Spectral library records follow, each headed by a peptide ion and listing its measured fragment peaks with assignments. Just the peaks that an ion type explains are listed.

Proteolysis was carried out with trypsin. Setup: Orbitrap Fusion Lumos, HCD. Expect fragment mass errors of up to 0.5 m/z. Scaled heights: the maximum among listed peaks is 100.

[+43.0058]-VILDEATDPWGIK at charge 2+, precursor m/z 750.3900
256.09 66 b(2)
317.26 14 y(3)
341.18 10 a(3)
358.14 10 y(6)(2+)
369.24 17 b(3)
484.22 10 b(4)
600.38 100 y(5)
601.24 36 y(5) M+1
670.50 6 y(12)-18(2+)
715.40 18 y(6)
741.26 12 parent-18(2+)
816.46 31 y(7)
817.41 12 y(7) M+1
872.33 8 a(8)
887.46 34 y(8)
888.43 15 y(8) M+1
998.62 9 y(9)-18
1016.57 39 y(9)
1017.56 12 y(9) M+1
1113.62 11 y(10)-18
1131.53 68 y(10)
1132.57 39 y(10) M+1
1244.67 31 y(11)
1245.64 27 y(11) M+1
1357.69 6 y(12)
1358.76 6 y(12) M+1
Confidence: 85%

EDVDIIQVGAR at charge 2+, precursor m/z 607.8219
175.19 9 y(1)
227.08 11 b(2)-18
245.07 27 b(2)
303.20 15 y(3)
326.15 12 b(3)-18
402.33 14 y(4)
441.18 28 b(4)-18
459.21 14 b(4)
513.24 7 y(5)-17
530.33 50 y(5)
531.32 9 y(5) M+1
544.32 6 a(5)
554.33 7 b(5)-18
572.25 7 b(5)
626.35 6 y(6)-17
643.42 100 y(6)
644.37 29 y(6) M+1
756.53 38 y(7)
757.52 12 y(7) M+1
871.53 65 y(8)
872.55 25 y(8) M+1
970.64 23 y(9)
971.54 5 y(9) M+1
Confidence: 99%